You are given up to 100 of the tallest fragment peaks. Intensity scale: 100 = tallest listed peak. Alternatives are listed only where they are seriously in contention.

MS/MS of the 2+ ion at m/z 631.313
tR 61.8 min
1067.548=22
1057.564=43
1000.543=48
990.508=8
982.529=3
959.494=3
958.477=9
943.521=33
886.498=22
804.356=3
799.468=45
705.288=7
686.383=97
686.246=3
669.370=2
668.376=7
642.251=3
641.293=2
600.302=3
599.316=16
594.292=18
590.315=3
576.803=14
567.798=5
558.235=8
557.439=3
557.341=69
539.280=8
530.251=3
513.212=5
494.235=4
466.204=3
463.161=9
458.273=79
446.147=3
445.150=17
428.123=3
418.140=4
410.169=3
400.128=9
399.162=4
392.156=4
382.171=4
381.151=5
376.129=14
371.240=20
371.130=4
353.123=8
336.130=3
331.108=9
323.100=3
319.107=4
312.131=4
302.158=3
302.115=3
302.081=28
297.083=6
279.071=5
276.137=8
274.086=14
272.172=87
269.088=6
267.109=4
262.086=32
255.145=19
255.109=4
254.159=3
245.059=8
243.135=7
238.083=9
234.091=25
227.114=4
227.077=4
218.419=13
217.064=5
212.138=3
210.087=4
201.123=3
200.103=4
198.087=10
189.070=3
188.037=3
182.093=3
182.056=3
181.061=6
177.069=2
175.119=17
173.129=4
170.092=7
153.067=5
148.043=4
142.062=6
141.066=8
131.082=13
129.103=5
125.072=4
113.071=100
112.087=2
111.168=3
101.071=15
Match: (cam)-M(ox)GGGSIEVSVPR - 90%
Elemental formula: C51H88N16O19S
Monoisotopic mass: 1260.6132 Da
Cleavages seen: 11 of 11
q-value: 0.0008
Protein match: Far upstream element-binding protein 3 (FUBP3, Q96I24)
Position in protein: 251-262
Precursor neutral mass: 1260.611 Da
Stretches of unproven order: none
Peak labels:
- y1, 175.119
- y2, 272.172
- y3, 371.240
- y4, 458.273
- y5, 557.341
- y6, 686.383
- y7, 799.468
- y8, 886.498
- y9, 943.521
- y10, 1000.543
- y11, 1057.564
- b2, 262.086
- b3, 319.107
- b4, 376.129
- b5, 463.161
- b7, 705.288
- b8, 804.356
- y2-H2O, 254.159
- y2-NH3, 255.145
- y6-H2O, 668.376
- y10-H2O, 982.529
- b2-CH4SO, 198.087
- b3-CH4SO, 255.109
- b4-CH4SO, 312.131
- b5-CH4SO, 399.162
- b5-H2O, 445.150
- b6-H2O, 558.235
- b7-CH4SO, 641.293
- a1, 177.069
- a2, 234.091
- prec-CH4SO++, 599.316
- SI-CO internal, 173.129
- SI internal, 201.123
- IE internal, 243.135
- imm R-NH3, 112.087

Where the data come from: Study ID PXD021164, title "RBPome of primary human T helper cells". The specimen is from Homo sapiens. Conditions of this sample: material: induced regulatory CD4+ T cells; treatment: UV crosslinking; extract: oligo-dT RNA interactome capture eluate, RNase treated. The protease used was trypsin. The measurements used Q Exactive HF as the mass spectrometer and HCD for fragmentation.